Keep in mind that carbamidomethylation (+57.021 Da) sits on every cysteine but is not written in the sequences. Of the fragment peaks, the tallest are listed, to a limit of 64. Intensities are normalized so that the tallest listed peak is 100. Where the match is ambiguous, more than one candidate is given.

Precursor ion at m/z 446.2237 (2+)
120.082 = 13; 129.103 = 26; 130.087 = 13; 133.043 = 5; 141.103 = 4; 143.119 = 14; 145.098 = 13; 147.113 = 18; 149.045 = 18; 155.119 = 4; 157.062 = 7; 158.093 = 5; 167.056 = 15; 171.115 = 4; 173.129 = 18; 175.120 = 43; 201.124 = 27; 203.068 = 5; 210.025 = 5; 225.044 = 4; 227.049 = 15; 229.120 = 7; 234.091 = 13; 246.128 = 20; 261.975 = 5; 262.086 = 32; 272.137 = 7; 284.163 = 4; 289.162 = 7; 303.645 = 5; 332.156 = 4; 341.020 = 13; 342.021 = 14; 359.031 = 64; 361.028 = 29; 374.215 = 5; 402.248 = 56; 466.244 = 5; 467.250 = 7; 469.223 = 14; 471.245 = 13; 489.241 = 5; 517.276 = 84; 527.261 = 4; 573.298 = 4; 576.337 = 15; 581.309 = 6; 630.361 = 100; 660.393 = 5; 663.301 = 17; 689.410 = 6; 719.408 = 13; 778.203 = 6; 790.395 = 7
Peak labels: 175.12 = y1 +R, 289.16 = y2 +N, 402.25 = y3 +I, 517.28 = y4 +D, 630.36 = y5 +I, 790.40 = y6 +C, 262.09 = b2 +TC, 158.09 = y1-NH3, 272.14 = y2-NH3, 234.09 = a2, 201.12 = int. ID-CO, 229.12 = int. ID, 133.04 = Imm-C(cam)
Proposed sequence: TCIDINR
How sure: high, 99%
Elemental formula: C35H62N12O13S
Explained intensity: 45%
Cleavages seen: 6 of 6
Neutral mass: 890.433 Da

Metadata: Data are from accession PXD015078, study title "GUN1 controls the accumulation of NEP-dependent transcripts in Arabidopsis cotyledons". The sample derives from Arabidopsis thaliana. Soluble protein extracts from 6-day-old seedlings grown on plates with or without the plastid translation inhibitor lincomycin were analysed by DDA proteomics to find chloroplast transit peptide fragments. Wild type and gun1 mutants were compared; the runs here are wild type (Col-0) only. Conditions of this sample: strain: Col-0; genotype: wild type; material: seedlings (cotyledons); treatment: lincomycin; time: 6 days after sowing; extract: soluble protein fraction. The protease here was trypsin. The instrument was Q Exactive.